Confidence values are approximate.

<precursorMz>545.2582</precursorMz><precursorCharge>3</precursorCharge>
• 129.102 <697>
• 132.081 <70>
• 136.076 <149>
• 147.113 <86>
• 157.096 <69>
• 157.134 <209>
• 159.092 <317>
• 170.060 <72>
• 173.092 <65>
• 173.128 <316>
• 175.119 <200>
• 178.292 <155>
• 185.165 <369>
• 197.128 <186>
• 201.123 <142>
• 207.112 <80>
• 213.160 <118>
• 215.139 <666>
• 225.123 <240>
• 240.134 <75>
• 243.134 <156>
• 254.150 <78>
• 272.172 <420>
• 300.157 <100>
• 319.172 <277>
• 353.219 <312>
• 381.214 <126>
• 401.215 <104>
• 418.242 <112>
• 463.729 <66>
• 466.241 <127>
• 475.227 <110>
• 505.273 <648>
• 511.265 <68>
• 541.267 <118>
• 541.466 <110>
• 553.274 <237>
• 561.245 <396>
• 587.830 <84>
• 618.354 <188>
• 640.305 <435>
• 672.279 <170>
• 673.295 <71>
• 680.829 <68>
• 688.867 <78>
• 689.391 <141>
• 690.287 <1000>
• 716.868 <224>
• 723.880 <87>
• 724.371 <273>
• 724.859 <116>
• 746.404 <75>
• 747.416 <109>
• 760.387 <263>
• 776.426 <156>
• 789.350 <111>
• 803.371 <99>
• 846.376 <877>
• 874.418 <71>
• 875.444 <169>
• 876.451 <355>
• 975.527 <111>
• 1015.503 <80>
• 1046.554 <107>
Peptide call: WSKDKDAYSSFGSR (prob. 0.90)
Modified residues: none | Calculated monoisotopic mass: 1632.7532 Da | Mass error: -0.3 ppm | Intensity explained: 14% | Backbone bonds with an ion: 7 of 13 | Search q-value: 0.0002 | Source protein: Putative ATP-dependent RNA helicase Pl10 (D1Pas1, P16381) | Location: 60-73 | Organism: Mus musculus | Measured neutral mass: 1632.753 Da | Order not shown by the fragments: W1-S2, K3-A7, G12-S13
Fragment matches: immonium Y at 136.08 | immonium W at 159.09 | y1 at 175.12 | y3 at 319.17 | y4 at 466.24 | y5 at 553.27 | y6 at 640.31 | y12 2+ at 680.83 | y7 at 803.37
Apparently also in the isolation window: ELGVEC[+57.0215]EPR (2+), giving b2 at 243.13 | y2 at 272.17 | b3 at 300.16 | y3 at 401.22 | y4 at 561.25 | y5 at 690.29 | y7 at 846.38

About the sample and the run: In terms of species, the sample is from Mus musculus. The study asks how the NMD endonuclease SMG6 acts in male germ cells and whether it links to the chromatoid body and the piRNA pathway. Testis lysates from adult mice were immunoprecipitated with anti-SMG6, anti-SMG7 or rabbit IgG control, and the bound proteins were identified by mass spectrometry. Recorded for this sample: material: chromatoid body from testis; genotype: Smg6 germ-cell conditional knockout (Ngn3-Cre); extract: DDX4 immunoprecipitation (chromatoid body isolation). Enzyme used for proteolysis: trypsin. Peptides were fragmented with HCD and the spectra were recorded on LTQ Orbitrap Elite.